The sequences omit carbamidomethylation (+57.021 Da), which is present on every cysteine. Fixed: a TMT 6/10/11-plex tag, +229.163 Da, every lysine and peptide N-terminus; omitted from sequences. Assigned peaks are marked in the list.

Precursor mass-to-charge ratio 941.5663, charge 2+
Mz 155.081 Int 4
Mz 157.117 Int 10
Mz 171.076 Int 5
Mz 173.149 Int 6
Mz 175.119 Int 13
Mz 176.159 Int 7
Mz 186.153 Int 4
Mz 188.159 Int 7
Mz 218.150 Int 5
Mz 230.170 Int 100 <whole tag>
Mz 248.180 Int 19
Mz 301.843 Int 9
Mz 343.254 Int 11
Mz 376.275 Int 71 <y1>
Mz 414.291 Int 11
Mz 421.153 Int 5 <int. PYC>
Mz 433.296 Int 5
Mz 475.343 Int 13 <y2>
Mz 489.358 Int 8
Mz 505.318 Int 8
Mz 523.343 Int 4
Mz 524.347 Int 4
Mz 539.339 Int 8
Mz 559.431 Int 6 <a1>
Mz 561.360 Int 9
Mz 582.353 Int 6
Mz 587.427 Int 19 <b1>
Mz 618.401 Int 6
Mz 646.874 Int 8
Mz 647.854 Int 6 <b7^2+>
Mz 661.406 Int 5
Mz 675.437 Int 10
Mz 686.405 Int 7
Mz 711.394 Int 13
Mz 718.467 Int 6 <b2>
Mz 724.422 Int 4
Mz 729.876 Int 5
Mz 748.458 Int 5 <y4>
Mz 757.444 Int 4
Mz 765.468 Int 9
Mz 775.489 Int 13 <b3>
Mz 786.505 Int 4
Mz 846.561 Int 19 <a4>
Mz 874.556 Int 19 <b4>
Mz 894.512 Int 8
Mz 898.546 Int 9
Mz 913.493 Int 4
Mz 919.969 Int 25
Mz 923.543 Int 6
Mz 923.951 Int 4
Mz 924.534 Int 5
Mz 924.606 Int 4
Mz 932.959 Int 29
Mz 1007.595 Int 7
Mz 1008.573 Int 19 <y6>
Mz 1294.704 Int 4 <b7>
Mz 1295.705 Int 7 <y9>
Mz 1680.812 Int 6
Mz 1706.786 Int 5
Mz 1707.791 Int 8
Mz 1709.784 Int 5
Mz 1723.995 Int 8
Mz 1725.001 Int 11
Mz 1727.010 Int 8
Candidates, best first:
1. KMGVPYCIVK (prob. 99%)
Modified residues: only the fixed ones
Elemental formula: C78[13C]12H151N16[15N]3O19S2
Calculated mass: 1881.1189 Da
Error: -0.4 ppm
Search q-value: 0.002
From protein: 60S ribosomal protein L7a (RPL7A, A0A0H4PIL4)
Location: 169-178
Residues the ladder does not order: P5-Y6

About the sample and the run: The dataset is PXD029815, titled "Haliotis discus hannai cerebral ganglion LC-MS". The sample derives from Haliotis discus hannai. Experimental condition: run type: fraction series; material: cerebral ganglion; time of day: 00:00 (group D) and 12:00 (group L) mixed in TMT set. Cleaved with trypsin. Fragmentation by HCD; spectra measured on LTQ FT.